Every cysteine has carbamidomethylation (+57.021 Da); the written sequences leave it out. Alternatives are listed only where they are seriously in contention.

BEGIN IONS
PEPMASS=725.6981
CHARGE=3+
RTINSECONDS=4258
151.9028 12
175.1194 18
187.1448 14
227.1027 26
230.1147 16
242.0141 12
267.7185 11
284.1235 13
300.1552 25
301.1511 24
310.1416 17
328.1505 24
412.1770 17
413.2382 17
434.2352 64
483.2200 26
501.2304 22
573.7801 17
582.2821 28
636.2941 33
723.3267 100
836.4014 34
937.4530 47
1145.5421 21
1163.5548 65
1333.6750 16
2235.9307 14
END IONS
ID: EATQAVLDK(prop)PETLSSDASTR
How sure: 0.40
Competing matches: something else, probability 0.60
Precursor neutral mass: 2174.072 Da
Fragment annotation: y_1 at 175.1194; internal PE at 227.1027; internal TQ at 230.1147; b_3-H2O at 284.1235; internal DK(prop) at 300.1552; internal ATQ at 301.1511; y_6-NH3 2+ at 310.1416; internal PET at 328.1505; internal LDK(prop) at 413.2382; y_4 at 434.2352; b_5-H2O at 483.2200; b_5 at 501.2304; y_11 2+ at 582.2821; y_6 at 636.2941; y_7 at 723.3267; y_9 at 937.4530; y_11-H2O at 1145.5421; y_11 at 1163.5548

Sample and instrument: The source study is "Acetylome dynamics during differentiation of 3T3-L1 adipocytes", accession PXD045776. Organism(s): Mus musculus. The sample: strain: 3T3-L1; material: differentiating adipocyte cells; extract: acetyl-lysine peptide immunoaffinity enrichment. The digesting enzyme was trypsin. The mass spectrometer was Q Exactive HF.